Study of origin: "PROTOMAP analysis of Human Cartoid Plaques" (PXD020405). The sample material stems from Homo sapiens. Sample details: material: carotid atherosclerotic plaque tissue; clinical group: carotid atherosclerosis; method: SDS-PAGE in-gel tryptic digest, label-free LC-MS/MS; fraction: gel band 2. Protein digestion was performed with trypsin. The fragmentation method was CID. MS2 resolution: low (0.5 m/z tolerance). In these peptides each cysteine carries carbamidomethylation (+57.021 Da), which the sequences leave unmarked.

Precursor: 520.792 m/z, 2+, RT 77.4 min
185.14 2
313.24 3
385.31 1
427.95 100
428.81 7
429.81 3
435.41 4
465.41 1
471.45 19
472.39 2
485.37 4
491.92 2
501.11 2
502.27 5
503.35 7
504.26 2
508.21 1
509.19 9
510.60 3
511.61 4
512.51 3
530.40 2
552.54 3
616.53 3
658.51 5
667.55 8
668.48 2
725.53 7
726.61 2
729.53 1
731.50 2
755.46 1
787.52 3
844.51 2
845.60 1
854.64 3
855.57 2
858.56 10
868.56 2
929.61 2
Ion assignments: 530.40 y4, 658.51 y5 +K, 844.51 y6 +W, 471.45 y7^2 +P, 845.60 y6 iso1
Top candidate: VPWKHFAR (strong)
Elemental formula: C51H73N15O9
Monoisotopic mass: 1039.5716 Da
Share of listed intensity explained: 12%
Bond coverage: 4 of 7
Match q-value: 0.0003
Protein: Interferon regulatory factor 7 (IRF7, Q92985)
Position in protein: 42-49
Taxon: Homo sapiens